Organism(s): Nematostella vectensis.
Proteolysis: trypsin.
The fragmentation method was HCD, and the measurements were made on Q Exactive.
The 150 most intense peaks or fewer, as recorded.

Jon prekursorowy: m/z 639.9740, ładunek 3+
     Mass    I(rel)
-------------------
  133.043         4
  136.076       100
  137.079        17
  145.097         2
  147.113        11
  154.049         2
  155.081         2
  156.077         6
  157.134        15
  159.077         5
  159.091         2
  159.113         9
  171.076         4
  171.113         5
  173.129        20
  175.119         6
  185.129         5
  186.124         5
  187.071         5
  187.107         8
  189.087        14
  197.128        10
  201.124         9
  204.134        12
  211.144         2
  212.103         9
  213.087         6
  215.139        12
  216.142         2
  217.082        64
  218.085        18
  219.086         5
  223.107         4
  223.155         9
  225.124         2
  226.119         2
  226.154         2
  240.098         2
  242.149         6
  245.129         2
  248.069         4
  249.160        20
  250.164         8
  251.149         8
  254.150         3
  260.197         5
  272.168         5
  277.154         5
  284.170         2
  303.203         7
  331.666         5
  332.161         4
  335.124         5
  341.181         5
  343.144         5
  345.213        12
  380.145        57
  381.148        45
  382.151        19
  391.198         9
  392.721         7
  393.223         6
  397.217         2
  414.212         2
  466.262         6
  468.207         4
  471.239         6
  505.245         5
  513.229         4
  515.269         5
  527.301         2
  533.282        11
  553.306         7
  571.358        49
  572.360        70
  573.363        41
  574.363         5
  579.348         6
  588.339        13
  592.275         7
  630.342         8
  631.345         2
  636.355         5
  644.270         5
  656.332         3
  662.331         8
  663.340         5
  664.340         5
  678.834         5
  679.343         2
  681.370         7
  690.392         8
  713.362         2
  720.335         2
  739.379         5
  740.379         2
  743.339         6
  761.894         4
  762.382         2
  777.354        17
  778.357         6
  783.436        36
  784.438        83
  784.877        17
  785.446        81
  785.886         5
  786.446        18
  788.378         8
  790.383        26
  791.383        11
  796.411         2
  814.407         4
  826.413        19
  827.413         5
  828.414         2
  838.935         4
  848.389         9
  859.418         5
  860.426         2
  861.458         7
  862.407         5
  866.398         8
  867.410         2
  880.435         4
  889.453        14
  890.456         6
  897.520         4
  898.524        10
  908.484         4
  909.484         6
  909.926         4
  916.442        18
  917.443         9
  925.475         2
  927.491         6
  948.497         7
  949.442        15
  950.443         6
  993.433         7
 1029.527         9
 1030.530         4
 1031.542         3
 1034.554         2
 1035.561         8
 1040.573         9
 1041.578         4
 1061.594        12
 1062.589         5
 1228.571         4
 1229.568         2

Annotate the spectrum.
133.043 C(cam) immonium
136.076 Y immonium
137.079 Y immonium M+1
147.113 y1
159.113 a2
186.124 y2-H2O
187.107 b2
204.134 y2
225.124 y4-NH3++
303.203 y3
332.161 b3-H2O
466.262 y4
579.348 y5
678.834 y12++
739.379 y6
740.379 y6 M+1
784.877 y14++
826.413 y7
827.413 y7 M+1
828.414 y7 M+2
866.398 y15++
909.926 y16++
925.475 y8
993.433 b9
1228.571 y11
1229.568 y11 M+1

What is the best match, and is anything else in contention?
VSYPDKGDMVSC[+57.0215]LYVGK
Conf.: confident, 99%